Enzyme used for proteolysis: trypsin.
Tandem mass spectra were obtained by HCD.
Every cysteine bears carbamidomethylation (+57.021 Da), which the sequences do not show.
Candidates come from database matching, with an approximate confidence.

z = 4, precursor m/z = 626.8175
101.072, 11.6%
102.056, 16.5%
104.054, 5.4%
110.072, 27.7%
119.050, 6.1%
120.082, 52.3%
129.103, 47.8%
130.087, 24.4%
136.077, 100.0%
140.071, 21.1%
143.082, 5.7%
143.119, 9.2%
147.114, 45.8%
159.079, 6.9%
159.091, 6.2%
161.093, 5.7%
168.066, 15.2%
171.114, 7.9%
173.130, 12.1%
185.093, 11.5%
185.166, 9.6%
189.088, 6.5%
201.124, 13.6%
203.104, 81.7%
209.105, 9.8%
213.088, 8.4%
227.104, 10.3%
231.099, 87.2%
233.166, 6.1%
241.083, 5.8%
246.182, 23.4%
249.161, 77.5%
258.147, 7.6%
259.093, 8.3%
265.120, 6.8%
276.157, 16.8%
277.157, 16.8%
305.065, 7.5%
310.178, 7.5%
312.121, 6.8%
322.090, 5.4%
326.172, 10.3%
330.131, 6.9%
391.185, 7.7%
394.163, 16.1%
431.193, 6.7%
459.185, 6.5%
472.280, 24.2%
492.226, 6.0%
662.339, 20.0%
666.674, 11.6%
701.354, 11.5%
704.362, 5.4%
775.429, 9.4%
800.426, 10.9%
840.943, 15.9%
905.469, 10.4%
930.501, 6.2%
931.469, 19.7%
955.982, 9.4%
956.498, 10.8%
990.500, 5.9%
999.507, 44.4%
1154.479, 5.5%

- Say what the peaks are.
  y1 147.11, y2 246.18, y4 472.28, y8 930.50, y14^2+ 840.94, y15^2+ 905.47, y16^2+ 955.98, y17^2+ 999.51, y17^3+ 666.67, y18^3+ 704.36, b2 231.10, b3 394.16, y1-H2O 129.10, y1-NH3 130.09, y17-H2O^2+ 990.50, b2-H2O 213.09, a2 203.10, int. GI-CO 143.12, int. ST-CO 161.09, int. GI 171.11, int. IS-CO 173.13, int. ST 189.09, int. IS 201.12, int. PE 227.10, int. YI-CO 249.16, int. EK 258.15, int. YI 277.16, int. PEV 326.17, imm(E) 102.06, imm(F) 120.08, imm(Y) 136.08

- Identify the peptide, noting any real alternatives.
  TEYISTEFNRYGISNEKPEVK (confidence 0.99)

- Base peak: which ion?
  Assignment for m/z 136.077: imm(Y), i.e. the immonium ion of tyrosine.

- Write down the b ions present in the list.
  b2 and b3.

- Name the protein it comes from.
  RNA polymerase II-associated factor 1 homolog (PAF1, Q8N7H5), residues 134 to 154.